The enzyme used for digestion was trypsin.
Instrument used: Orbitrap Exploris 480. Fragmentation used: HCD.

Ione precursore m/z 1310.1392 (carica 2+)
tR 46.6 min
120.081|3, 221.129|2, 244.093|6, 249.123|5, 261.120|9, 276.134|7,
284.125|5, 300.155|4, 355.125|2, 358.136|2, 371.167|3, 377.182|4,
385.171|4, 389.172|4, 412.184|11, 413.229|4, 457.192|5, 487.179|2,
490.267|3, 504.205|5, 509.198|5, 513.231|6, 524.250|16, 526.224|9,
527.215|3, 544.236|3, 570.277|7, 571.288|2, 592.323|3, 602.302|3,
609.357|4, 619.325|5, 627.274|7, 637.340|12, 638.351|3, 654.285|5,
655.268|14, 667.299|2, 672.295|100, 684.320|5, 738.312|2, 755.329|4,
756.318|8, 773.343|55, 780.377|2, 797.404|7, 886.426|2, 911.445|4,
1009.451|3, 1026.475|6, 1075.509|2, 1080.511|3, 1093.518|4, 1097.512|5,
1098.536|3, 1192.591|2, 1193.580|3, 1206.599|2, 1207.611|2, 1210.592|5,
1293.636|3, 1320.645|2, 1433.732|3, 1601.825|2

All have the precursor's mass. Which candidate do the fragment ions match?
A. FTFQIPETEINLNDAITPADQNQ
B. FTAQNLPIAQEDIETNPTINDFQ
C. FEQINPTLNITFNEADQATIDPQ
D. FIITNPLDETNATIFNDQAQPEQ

A

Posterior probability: 0.99
Explained peaks: 120.081: imm. F, 221.129: a2, 244.093: y2-17, 249.123: b2, 261.120: y2, 276.134: internal FQ, 284.125: internal PAD, 300.155: internal DAI, 358.136: internal DQN, 371.167: y3-18, 377.182: internal TFQ, 385.171: internal TPAD, 412.184: internal PADQ, 457.192: internal PETE, 487.179: y4-17, 490.267: internal TFQI, 504.205: y4, 524.250: b4, 526.224: internal PADQN, 570.277: internal PETEI, 619.325: b5-18, 637.340: b5, 654.285: y6-18, 655.268: y6-17, 672.295: y6, 684.320: internal PETEIN, 755.329: y7-18, 756.318: y7-17, 773.343: y7, 886.426: y8, 1075.509: b9-18, 1093.518: b9, 1206.599: b10, 1207.611: b10 M+1, 1320.645: b11, 1433.732: b12